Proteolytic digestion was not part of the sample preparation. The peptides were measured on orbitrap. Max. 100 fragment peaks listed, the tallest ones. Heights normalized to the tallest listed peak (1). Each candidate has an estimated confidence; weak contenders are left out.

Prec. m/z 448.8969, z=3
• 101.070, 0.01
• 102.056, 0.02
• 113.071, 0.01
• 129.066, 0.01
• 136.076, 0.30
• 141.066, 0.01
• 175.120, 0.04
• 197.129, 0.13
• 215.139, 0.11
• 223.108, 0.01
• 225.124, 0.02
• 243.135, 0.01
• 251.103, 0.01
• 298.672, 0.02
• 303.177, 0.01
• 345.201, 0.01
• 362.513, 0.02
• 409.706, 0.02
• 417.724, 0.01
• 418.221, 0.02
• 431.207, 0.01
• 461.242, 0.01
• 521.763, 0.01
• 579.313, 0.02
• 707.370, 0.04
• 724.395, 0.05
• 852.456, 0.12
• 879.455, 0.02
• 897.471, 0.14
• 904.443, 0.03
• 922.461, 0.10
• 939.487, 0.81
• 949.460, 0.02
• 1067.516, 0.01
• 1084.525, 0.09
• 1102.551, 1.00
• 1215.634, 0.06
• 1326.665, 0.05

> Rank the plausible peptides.
* ELYSQQHRQR, 99%

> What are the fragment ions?
  101.070 Q immonium
  102.056 a1
  136.076 Y immonium
  175.120 y1
  215.139 a2
  223.108 internal YS-CO
  225.124 b2-H2O
  243.135 b2
  251.103 internal YS
  298.672 y4^2
  303.177 y2
  418.221 y6-NH3^2
  461.242 y7-H2O^2
  521.763 b8^2
  579.313 y4-NH3
  707.370 y5-NH3
  724.395 y5
  852.456 y6
  922.461 y7-NH3
  939.487 y7
  1102.551 y8
  1215.634 y9

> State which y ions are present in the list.
y1, y2, y4, y5, y6, y7, y8 and y9.

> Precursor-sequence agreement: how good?
A theoretical m/z of 448.8971 puts the error at -0.4 ppm.

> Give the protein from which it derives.
Nuclear receptor coactivator 1 (NCOA1, Q15788), residues 1115 to 1124.

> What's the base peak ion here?
m/z: 1102.551 | Ion: y8 | Description: the last 8 residues (YSQQHRQR), charge 1+